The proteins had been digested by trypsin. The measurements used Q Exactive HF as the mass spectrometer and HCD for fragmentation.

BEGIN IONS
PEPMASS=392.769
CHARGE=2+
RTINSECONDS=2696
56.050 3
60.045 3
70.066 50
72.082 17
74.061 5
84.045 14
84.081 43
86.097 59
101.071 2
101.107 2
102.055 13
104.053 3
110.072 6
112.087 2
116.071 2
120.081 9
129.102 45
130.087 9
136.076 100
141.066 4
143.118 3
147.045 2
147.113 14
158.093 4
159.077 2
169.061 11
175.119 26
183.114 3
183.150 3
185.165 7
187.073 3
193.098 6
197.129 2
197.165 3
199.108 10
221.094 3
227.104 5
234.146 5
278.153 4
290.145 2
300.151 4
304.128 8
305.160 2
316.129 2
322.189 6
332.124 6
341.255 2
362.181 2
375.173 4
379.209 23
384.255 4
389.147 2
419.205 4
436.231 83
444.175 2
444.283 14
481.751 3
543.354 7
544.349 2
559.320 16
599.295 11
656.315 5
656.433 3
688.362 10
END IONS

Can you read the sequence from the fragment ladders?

Charge 2+ and m/z 392.769 put the neutral mass of the precursor at 783.523 Da.

Series: y; read from: C-terminus; start: water plus a proton (19.018):
y1 147.113: +128.095 = K
y2 234.146: +87.033 = S
y4 444.283: +210.137 = tentatively L/I + P, order unknown
y5 543.354: +99.071 = V
y6 656.433: +113.079 = L/I
Interval from the last y ion to the full peptide (MH+): 128.10 = K

So far the sequence reads KLV[210.137 Da]SK, with masses in place of the unread parts. Each L may be isoleucine.

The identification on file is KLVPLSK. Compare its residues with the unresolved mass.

PL accounts for the 210.137 gap (calc. 210.137).
Its calculated mass is 783.522 Da, and the precursor gives 783.523.

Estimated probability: 0.98
Fragment annotation: 60.045 [imm. S], 70.066 [imm. P], 72.082 [imm. V], 84.081 [imm. K-NH3], 86.097 [imm. L/I], 101.107 [a1], 129.102 [y1-H2O], 130.087 [y1-NH3], 147.113 [y1], 234.146 [y2], 341.255 [b3], 384.255 [prec-NH3++], 444.283 [y4], 543.354 [y5], 656.433 [y6]